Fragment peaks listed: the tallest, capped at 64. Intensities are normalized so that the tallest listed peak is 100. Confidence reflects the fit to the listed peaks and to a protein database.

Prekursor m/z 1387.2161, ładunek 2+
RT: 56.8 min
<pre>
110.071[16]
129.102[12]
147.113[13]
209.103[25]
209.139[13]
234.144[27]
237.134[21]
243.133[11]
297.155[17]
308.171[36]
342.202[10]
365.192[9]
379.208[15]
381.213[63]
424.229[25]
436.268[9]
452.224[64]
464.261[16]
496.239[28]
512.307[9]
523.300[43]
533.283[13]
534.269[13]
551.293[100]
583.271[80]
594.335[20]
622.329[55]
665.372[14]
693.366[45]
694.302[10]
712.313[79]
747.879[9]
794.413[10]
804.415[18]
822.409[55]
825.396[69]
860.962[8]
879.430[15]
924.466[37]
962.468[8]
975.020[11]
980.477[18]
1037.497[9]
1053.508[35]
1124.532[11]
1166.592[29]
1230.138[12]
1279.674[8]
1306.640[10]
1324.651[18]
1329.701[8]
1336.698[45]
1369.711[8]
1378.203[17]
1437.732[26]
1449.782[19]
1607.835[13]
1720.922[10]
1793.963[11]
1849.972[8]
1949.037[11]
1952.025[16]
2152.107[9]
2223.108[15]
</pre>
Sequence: no confident match
Neutral mass: 2772.418 Da

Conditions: Derived from Prorocentrum donghaiense. Sample conditions: material: cells (field phytoplankton); setting: coastal sea, dinoflagellate bloom area; extract: tryptic peptides, high-pH reversed-phase fraction. Digestion was done with trypsin. The instrument in this experiment was Q Exactive HF; ions were fragmented by HCD.